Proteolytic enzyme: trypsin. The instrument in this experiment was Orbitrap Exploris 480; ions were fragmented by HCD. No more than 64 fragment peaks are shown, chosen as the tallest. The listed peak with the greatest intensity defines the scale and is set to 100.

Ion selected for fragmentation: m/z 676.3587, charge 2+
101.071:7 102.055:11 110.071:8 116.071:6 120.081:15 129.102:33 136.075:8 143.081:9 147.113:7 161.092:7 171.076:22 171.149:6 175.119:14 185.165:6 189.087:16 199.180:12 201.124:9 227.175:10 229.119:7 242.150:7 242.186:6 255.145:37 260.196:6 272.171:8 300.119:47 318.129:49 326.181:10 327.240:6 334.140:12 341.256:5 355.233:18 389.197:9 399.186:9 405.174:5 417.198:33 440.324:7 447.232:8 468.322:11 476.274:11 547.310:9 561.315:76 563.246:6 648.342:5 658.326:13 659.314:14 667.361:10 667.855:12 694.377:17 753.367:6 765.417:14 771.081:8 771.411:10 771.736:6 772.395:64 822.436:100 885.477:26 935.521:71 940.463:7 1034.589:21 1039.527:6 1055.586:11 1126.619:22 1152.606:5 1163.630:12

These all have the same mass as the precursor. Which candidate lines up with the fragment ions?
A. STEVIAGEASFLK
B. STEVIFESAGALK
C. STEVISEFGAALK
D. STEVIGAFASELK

Candidate D: STEVIGAFASELK. Match counts for b and y ions: 10 for A, 9 for B, 9 for C and 13 for D.

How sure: 99%
Peak annotations: y1 = 147.113, y2 = 260.196, y4 = 476.274, y5 = 547.310, y6 = 694.377, y7 = 765.417, y8 = 822.436, y9 = 935.521, y10 = 1034.589, y11 = 1163.630, b2 = 189.087, b3 = 318.129, b4 = 417.198, y1-H2O = 129.102, y2-H2O = 242.186, b2-H2O = 171.076, b3-H2O = 300.119, b4-H2O = 399.186, a2 = 161.092, EV-CO internal = 201.124, EV internal = 229.119, IGA internal = 242.150, imm(E) = 102.055, imm(F) = 120.081
Probably co-isolated: ILAGIIPIDSGQR (2+), giving y1 = 175.119, b2 = 227.175, b4 = 355.233, y4 = 447.232, b5 = 468.322, y7 = 772.395, y8 = 885.477, y10 = 1055.586, y11 = 1126.619